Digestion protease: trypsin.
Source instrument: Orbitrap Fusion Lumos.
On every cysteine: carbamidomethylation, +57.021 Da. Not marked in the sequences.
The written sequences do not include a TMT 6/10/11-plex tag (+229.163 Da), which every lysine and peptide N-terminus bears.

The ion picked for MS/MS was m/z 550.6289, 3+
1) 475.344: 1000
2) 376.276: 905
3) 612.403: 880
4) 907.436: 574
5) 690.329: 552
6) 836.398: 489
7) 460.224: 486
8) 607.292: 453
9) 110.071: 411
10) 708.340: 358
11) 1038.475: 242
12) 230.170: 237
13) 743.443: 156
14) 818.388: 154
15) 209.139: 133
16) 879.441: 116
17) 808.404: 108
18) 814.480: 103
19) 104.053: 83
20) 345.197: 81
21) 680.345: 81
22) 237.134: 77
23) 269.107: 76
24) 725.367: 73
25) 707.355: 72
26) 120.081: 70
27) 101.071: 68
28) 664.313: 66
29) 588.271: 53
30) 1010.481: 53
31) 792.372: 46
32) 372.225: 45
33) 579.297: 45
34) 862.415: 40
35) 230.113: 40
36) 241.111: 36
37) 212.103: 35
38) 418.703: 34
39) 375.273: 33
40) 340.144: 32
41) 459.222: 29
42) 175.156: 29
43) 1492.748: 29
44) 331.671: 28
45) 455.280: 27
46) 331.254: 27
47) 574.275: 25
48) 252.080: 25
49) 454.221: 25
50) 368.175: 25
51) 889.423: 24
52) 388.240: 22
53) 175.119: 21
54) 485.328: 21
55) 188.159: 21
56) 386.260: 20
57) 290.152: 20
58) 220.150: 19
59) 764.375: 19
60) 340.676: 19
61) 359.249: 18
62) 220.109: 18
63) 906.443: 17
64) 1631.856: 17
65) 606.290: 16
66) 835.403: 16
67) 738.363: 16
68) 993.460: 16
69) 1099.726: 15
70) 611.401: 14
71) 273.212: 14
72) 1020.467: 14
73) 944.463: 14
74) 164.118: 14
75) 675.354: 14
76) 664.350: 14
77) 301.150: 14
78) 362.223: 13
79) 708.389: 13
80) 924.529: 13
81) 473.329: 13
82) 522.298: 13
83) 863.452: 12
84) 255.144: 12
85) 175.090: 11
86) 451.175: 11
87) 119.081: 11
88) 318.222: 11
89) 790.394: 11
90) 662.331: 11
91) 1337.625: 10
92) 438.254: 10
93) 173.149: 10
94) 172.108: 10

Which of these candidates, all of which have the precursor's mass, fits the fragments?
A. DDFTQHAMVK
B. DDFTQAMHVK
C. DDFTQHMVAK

Answer B: DDFTQAMHVK. Matching the b and y ions to the spectrum gives 10 for A, 15 for B and 8 for C.

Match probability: 0.99
Interpreted peaks: 101.071: Q immonium, 104.053: M immonium, 110.071: H immonium, 120.081: F immonium, 209.139: int(HV-CO), 212.103: int(TQ-H2O), 230.113: int(TQ), 230.170: intact tag, 237.134: int(HV), 241.111: int(MH-CO), 269.107: int(MH), 301.150: int(TQA), 340.144: int(AMH), 345.197: b1, 359.249: y1-NH3, 368.175: int(MHV), 372.225: y4^2, 376.276: y1, 460.224: b2, 475.344: y2, 522.298: y7^2, 579.297: a3, 588.271: b8^2, 607.292: b3, 612.403: y3, 680.345: a4, 690.329: b4-H2O, 708.340: b4, 743.443: y4, 808.404: a5, 814.480: y5, 818.388: b5-H2O, 836.398: b5, 879.441: a6, 889.423: b6-H2O, 907.436: b6, 1010.481: a7, 1020.467: b7-H2O, 1038.475: b7